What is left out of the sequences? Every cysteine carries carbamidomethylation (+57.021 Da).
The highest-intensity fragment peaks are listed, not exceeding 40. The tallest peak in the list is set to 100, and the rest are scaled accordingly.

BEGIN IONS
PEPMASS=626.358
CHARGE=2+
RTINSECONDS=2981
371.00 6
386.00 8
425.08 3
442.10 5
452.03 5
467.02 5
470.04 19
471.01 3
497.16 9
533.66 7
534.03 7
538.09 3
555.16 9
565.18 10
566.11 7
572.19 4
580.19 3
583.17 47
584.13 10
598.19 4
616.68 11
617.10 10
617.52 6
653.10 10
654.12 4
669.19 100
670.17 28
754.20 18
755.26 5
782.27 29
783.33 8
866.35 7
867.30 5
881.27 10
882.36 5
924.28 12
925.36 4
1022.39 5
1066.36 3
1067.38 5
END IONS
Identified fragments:
* 669.19 = y6
* 583.17 = b6
* 782.27 = y7
* 670.17 = y6 iso1
* 470.04 = b5
* 584.13 = b6 iso1
* 617.10 = p-H2O²⁺
* 565.18 = b6-H2O
* 881.27 = y8
* 555.16 = y5-NH3 or a6
* 783.33 = y7 iso1
* 386.00 = y3
* 866.35 = b9
* 371.00 = b4
* 452.03 = b5-H2O
* 882.36 = y8 iso1
* 1067.38 = y10
* 1022.39 = b10
* 467.02 = y4-H2O
* 442.10 = a5
* 572.19 = y5
* 471.01 = b5 iso1
Suggested sequence: LAGEVIPSVRPN (prob. 0.50); LAGEVLPSVRPN (prob. 0.50)
These differ only by I and L, which have the same mass.

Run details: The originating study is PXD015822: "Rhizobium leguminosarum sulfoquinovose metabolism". Species: Rhizobium cf. leguminosarum. Sample conditions: material: whole cell lysate; treatment: sulfoquinovose. Proteolytic enzyme: trypsin. Instrument: LTQ Orbitrap Elite, CID. Fragment masses are of low resolution, good to about 0.5 m/z.